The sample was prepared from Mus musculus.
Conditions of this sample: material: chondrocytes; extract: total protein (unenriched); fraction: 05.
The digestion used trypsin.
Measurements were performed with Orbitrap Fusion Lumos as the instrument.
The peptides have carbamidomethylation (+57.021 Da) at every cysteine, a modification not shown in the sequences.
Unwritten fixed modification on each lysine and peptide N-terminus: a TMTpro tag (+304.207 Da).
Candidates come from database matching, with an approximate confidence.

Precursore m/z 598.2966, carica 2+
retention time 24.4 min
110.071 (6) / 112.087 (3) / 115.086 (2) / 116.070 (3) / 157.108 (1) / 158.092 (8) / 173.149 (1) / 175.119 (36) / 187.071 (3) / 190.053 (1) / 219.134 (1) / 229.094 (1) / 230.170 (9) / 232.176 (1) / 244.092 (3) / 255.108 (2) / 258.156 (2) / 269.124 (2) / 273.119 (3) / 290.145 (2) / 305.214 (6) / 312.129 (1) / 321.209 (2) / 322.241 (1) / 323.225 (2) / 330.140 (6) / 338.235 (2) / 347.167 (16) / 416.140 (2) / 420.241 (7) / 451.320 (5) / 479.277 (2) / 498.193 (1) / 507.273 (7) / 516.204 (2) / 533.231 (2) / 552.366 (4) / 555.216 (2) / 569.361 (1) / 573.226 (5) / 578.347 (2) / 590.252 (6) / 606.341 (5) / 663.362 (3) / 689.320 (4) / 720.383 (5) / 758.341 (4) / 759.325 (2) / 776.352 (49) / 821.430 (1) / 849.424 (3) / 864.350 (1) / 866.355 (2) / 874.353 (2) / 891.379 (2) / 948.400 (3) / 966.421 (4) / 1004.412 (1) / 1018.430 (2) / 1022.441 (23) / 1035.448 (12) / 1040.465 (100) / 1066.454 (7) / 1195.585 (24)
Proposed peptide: DSVGGEGDR
Assignment confidence: 0.99
Other possibilities: nothing close
Modifications: only the fixed ones
Molecular formula: C41[13C]7H79N13[15N]2O20
Monoisotopic mass: 1194.5801 Da
Precursor error: -1.2 ppm
Explained intensity: 51%
Bonds covered: 8 of 8
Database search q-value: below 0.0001
Protein match: Acetyl-coenzyme A transporter 1 (Slc33a1, Q99J27)
Protein's organism: Mus musculus
Precursor neutral mass: 1194.579 Da
Annotation:
112.09	imm R-NH3
157.11	y1-H2O
158.09	y1-NH3
175.12	y1
187.07	GE internal
244.09	GGE internal
273.12	y2-NH3
290.15	y2
305.21	tag ion
330.14	y3-NH3
347.17	y3
420.24	b1
479.28	a2
507.27	b2
516.20	y5-NH3
533.23	y5
573.23	y6-NH3
578.35	a3
590.25	y6
606.34	b3
663.36	b4
689.32	y7
720.38	b5
758.34	y8-H2O
759.33	y8-NH3
776.35	y8
821.43	a6
849.42	b6
1195.59	parent